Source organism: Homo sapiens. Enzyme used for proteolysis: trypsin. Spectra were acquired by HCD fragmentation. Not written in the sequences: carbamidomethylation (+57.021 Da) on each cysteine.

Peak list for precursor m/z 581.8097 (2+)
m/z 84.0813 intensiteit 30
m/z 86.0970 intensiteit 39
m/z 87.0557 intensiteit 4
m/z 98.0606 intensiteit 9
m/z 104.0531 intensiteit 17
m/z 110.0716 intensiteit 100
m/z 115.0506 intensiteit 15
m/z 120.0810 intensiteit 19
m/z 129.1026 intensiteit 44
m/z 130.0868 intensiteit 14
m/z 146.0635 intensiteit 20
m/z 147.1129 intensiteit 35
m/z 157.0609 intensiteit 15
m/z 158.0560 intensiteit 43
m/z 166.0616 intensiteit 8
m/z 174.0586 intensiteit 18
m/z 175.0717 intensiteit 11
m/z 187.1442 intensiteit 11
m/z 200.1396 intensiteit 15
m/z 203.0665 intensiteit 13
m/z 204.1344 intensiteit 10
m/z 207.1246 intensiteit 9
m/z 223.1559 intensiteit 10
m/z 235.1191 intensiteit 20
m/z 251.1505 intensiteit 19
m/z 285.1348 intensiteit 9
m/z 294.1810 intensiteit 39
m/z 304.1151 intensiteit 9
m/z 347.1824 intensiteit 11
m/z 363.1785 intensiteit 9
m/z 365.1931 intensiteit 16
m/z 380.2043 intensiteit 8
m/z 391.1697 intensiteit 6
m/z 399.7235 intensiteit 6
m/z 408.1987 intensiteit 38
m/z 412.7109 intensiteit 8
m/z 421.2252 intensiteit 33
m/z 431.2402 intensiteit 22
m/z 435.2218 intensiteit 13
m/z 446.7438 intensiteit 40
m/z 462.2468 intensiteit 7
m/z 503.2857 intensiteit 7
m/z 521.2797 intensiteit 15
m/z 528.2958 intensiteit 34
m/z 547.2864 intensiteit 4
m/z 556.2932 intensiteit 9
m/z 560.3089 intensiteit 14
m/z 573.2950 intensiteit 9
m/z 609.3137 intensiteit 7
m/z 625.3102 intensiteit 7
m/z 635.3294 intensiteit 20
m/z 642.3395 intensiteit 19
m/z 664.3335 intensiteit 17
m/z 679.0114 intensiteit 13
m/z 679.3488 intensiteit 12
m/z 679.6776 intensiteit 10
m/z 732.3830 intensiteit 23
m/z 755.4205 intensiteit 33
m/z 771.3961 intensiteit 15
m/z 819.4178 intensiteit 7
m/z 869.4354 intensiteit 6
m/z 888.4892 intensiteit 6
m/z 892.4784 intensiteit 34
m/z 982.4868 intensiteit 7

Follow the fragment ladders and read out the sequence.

For precursor m/z 581.8097 and charge 2+: neutral mass 1161.605 Da.

y series from the C-terminal end, starting value H2O + H+ (19.018):
y1 147.1129: +128.0951 = K
y2 294.1810: +147.0681 = F
y3 431.2402: +137.0592 = H
y4 528.2958: +97.0556 = P
y5 642.3395: +114.0437 = N
y6 755.4205: +113.0810 = L/I
y7 892.4784: +137.0579 = H
Remaining mass between the last y ion and MH+: 270.13 = a gap that may be N + R (this step gives no order)

b ladder from the N-terminus, baseline proton = 1.007:
b1 158.0560: +157.0487 = N with the terminal +43.01
b3 408.1987: +250.1427 = a gap that may be H + L/I (this step gives no order)
b4 521.2797: +113.0810 = L/I
b5 635.3294: +114.0497 = N
b6 732.3830: +97.0536 = P
b7 869.4354: +137.0524 = H
From the final b ion to the whole peptide (MH+ minus water): 275.17 = a gap that may be F + K (this step gives no order)

b 158.0560 plus y 892.4784 differs from the neutral mass plus two protons by 113.09 = L/I

The spectrum is assigned to (+43.01)-NIHINPHFK, calculated mass 1161.604 Da. These steps cannot tell L from I.

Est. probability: 0.99
What each peak is: {"147.1129": "y1", "294.1810": "y2", "431.2402": "y3", "528.2958": "y4", "642.3395": "y5", "755.4205": "y6", "892.4784": "y7", "446.7438": "y7 2+", "503.2857": "y8 2+", "158.0560": "b1", "408.1987": "b3", "521.2797": "b4", "635.3294": "b5", "732.3830": "b6", "869.4354": "b7", "435.2218": "b7 2+", "129.1026": "y1-H2O", "130.0868": "y1-NH3", "625.3102": "y5-NH3", "391.1697": "b3-NH3", "380.2043": "a3", "573.2950": "precursor-NH3 2+", "207.1246": "int(PH-CO)", "223.1559": "int(IH-CO)", "235.1191": "int(PH)", "251.1505": "int(IH)", "285.1348": "int(HF)", "365.1931": "int(HIN)", "462.2468": "int(HINP)", "84.0813": "imm. K-NH3", "86.0970": "imm. L/I", "87.0557": "imm. N", "110.0716": "imm. H", "120.0810": "imm. F"}